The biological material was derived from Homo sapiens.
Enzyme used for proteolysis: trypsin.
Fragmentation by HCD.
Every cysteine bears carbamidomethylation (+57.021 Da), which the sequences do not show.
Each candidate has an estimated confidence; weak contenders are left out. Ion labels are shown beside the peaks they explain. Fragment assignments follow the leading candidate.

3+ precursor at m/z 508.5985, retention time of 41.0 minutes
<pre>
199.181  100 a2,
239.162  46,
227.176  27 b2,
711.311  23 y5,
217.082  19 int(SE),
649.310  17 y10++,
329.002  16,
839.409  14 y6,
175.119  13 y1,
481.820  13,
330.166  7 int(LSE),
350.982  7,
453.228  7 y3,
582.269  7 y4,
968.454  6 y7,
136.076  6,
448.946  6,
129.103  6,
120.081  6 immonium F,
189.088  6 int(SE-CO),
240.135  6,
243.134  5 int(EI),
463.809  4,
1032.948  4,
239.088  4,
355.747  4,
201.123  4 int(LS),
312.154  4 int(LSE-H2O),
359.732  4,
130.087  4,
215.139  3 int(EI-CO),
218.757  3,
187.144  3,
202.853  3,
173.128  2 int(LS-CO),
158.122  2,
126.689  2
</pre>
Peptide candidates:
1. ILSEIEKEEFMR, 99%
Chemical formula: C67H110N16O22S
Error: +2.3 ppm
Matched intensity: 66%
Bonds covered: 7 of 11
Taxon: Homo sapiens
Observed mass: 1522.774 Da